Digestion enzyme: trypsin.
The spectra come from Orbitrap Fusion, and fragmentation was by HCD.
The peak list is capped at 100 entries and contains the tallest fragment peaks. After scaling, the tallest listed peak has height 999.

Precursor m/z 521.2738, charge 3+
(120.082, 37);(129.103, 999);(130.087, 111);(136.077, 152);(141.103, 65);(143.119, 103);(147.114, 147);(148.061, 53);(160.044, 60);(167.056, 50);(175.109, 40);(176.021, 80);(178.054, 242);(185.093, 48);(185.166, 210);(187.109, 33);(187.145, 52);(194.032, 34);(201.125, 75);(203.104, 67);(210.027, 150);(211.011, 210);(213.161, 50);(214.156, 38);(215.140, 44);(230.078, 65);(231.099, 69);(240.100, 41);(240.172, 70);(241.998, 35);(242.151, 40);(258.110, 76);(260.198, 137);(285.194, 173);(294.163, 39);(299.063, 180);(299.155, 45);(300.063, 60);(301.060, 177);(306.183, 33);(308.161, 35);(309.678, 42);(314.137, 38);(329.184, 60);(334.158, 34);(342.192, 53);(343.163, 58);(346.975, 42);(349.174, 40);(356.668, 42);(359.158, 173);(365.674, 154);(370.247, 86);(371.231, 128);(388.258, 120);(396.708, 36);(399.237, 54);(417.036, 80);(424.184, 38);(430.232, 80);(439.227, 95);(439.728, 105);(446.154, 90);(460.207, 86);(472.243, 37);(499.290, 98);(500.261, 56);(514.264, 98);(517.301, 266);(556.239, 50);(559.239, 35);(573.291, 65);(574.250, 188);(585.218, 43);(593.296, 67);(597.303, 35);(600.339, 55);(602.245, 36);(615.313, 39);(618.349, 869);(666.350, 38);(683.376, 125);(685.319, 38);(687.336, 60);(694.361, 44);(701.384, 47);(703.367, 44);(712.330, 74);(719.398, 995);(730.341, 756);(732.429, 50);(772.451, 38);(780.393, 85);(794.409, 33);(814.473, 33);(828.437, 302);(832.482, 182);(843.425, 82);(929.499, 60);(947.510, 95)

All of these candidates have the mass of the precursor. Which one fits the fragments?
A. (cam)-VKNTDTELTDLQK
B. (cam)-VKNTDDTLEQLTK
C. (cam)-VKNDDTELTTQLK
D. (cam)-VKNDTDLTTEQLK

Selected: D, (cam)-VKNDTDLTTEQLK. Matched ions (b and y): 8 for A, 12 for B, 10 for C and 18 for D.

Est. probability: 0.85
Interpreted peaks: y(1) (147.114) | y(2) (260.198) | y(3) (388.258) | y(4) (517.301) | y(5) (618.349) | y(5)²⁺ (309.678) | y(6) (719.398) | y(7) (832.482) | y(8) (947.510) | y(12)²⁺ (703.367) | b(2) (285.194) | b(3) (399.237) | b(4) (514.264) | b(5) (615.313) | b(5)²⁺ (308.161) | b(6) (730.341) | b(6)²⁺ (365.674) | b(7) (843.425) | y(1)-NH3 (130.087) | y(3)-H2O (370.247) | y(3)-NH3 (371.231) | y(4)-H2O (499.290) | y(5)-H2O (600.339) | y(6)-H2O (701.384) | y(7)-H2O (814.473) | y(8)-H2O (929.499) | y(10)-H2O²⁺ (573.291) | y(12)-H2O²⁺ (694.361) | b(5)-H2O (597.303) | b(5)-H2O²⁺ (299.155) | b(6)-H2O (712.330) | b(6)-H2O²⁺ (356.668) | a(1) (129.103) | internal-TT-CO (175.109) | internal-TT-H2O (185.093) | internal-LT-CO (187.145) | internal-TT (203.104) | internal-QL-CO (214.156) | internal-LT (215.140) | internal-ND (230.078) | internal-TE (231.099) | internal-EQ-H2O (240.100) | internal-QL (242.151) | internal-EQ (258.110) | internal-TEQ (359.158) | internal-NDTD (446.154) | internal-TTEQ (460.207) | internal-TEQL (472.243)